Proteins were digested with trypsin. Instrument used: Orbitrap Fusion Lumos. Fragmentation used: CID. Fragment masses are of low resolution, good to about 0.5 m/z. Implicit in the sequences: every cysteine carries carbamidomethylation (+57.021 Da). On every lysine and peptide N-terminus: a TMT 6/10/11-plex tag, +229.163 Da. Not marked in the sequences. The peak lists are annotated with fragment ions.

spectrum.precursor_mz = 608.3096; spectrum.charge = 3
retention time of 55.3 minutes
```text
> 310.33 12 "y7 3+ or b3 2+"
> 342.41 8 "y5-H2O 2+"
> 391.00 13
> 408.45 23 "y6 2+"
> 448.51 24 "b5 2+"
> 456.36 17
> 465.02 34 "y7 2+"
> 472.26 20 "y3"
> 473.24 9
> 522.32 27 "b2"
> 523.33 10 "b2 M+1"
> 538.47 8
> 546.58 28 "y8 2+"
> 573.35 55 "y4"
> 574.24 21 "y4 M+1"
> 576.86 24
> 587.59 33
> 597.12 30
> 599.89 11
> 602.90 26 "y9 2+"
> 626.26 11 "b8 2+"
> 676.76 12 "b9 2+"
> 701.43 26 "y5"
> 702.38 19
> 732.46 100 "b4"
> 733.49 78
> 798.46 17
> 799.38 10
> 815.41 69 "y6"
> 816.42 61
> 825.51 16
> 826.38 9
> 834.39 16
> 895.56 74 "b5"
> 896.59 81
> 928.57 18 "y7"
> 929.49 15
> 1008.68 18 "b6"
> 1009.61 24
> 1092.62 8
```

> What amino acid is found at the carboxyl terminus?
R, that is, arginine.

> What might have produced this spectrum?
1) EYPLYINQTCHR (99%)

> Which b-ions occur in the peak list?
b2, b4, b5, b6, b8 and b9.

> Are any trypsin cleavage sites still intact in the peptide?
No missed cleavages.

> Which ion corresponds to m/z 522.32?
The ion at m/z 522.32 is b2, corresponding to the first 2 residues (EY), charge 1+.

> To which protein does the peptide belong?
N-myc-interactor (NMI, Q13287), residues 221 to 232.